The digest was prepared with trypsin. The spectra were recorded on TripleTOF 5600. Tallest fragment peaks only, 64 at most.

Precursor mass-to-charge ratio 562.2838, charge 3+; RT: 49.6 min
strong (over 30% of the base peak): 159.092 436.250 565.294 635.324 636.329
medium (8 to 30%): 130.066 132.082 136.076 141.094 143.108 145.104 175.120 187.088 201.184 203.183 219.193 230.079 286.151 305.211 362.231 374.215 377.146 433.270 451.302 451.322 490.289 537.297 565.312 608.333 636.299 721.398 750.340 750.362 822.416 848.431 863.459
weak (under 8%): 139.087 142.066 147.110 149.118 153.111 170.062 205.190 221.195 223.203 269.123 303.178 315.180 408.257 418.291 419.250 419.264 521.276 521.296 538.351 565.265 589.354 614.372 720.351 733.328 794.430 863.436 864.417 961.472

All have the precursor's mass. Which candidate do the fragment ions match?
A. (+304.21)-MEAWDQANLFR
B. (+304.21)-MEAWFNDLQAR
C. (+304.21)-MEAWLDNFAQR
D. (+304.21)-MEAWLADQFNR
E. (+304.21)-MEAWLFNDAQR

C. Matches (b and y ions) = 6 for A, 7 for B, 11 for C, 7 for D and 9 for E.

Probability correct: 99%
Explained peaks: 175.120 = y1, 303.178 = y2, 374.215 = y3, 521.276 = y4, 635.324 = y5, 750.362 = y6, 863.436 = y7, 436.250 = b1, 565.294 = b2, 636.329 = b3, 822.416 = b4, 286.151 = y2-NH3, 733.328 = y6-NH3, 408.257 = a1, 537.297 = a2, 608.333 = a3, 230.079 = internal DN, 377.146 = internal DNF, 159.092 = imm. W, 305.211 = whole tag